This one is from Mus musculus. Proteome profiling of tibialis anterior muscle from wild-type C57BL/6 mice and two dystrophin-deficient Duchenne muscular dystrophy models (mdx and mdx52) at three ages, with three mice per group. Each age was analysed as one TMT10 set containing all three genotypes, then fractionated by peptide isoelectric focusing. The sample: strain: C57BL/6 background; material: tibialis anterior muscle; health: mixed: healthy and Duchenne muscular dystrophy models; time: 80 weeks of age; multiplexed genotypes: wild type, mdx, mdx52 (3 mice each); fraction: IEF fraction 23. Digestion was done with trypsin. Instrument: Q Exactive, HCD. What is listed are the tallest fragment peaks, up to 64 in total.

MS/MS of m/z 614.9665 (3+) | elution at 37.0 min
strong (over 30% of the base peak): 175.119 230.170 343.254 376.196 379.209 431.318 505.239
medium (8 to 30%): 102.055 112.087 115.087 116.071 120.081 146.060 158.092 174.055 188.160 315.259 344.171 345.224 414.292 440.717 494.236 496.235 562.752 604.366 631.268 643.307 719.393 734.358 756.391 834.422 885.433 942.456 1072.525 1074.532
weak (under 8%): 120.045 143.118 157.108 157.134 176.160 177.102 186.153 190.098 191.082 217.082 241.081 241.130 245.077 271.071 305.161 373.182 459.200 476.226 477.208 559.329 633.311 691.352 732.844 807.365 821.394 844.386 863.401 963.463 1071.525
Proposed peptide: (+229.16)-IAW(+3.99)DDEETRDGFR (prob. 90%)
Modified residues: a TMT 6/10/11-plex tag on the N-terminus and oxidation to kynurenine on W3 | Formula: C76[13C]4H120N21[15N]O28 | Theoretical neutral mass: 1841.8747 Da | Mass error: +1.6 ppm | Matched intensity: 68% | Cleavages seen: 10 of 12 | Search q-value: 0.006 | Protein: Propionyl-CoA carboxylase alpha chain, mitochondrial (Pcca, Q91ZA3) | Residues: 227-239 | Taxon: Mus musculus | Neutral mass: 1841.878 Da
Peak assignments: 230.170 = whole tag | 175.119 = y1 | 379.209 = y3 | 343.254 = b1 | 376.196 = y6++ | 505.239 = y8++ | 158.092 = y1-NH3 | 414.292 = b2 | 834.422 = b5 | 315.259 = a1 | 120.081 = Imm-F | 719.393 = b4 | 494.236 = y4 | 112.087 = Imm-R-NH3 | 102.055 = Imm-E | 562.752 = y9++ | 734.358 = y6-NH3 | 496.235 = y8-H2O++ | 440.717 = y7++ | 604.366 = b3 | 633.311 = y5-NH3 | 963.463 = b6 | 477.208 = y4-NH3 | 245.077 = int(DE) | 217.082 = int(DE-CO) | 863.401 = y7-NH3 | 476.226 = y4-H2O | 732.844 = b10++ | 157.108 = y1-H2O | 305.161 = y2-NH3 | 373.182 = int(TRD)